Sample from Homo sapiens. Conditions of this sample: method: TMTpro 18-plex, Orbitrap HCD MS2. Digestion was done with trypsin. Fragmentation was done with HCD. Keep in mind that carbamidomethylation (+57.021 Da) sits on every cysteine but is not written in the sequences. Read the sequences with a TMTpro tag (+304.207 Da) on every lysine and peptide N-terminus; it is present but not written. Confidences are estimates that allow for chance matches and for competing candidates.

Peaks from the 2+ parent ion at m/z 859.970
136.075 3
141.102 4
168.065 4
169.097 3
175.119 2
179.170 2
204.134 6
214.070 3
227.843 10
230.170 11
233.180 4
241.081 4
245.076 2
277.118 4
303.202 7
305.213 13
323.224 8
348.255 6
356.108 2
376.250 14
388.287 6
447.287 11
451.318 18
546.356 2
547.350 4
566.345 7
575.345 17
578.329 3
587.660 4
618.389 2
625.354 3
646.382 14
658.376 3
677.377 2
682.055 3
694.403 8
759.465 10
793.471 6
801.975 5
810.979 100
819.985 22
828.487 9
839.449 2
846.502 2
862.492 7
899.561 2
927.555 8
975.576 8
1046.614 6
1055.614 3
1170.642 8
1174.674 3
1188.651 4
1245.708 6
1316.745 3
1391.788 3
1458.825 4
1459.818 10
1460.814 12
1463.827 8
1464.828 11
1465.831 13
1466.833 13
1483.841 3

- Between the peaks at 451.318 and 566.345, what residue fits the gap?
  Peak-to-peak difference 115.027; matches aspartate (D), residue mass 115.027.

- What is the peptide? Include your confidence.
  1. AAQALS[Phospho]VQDK (prob. 0.99)

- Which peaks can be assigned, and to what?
  305.213 -> cleaved tag | 348.255 -> a1 | 376.250 -> b1 | 447.287 -> b2 | 451.318 -> y1 | 547.350 -> a3 | 566.345 -> y2 | 575.345 -> b3 | 618.389 -> a4 | 646.382 -> b4 | 677.377 -> y3-NH3 | 694.403 -> y3 | 759.465 -> b5 | 793.471 -> y4 | 810.979 -> precursor-H3PO4(2+) | 828.487 -> b6-H3PO4 | 862.492 -> y5-H3PO4 | 927.555 -> b7-H3PO4 | 975.576 -> y6-H3PO4 | 1046.614 -> y7-H3PO4 | 1055.614 -> b8-H3PO4 | 1170.642 -> b9-H3PO4 | 1174.674 -> y8-H3PO4 | 1245.708 -> y9-H3PO4

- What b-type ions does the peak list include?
  b1, b2, b3, b4 and b5.

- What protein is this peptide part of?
  Reduced folate transporter (SLC19A1, P41440), residues 480 to 489.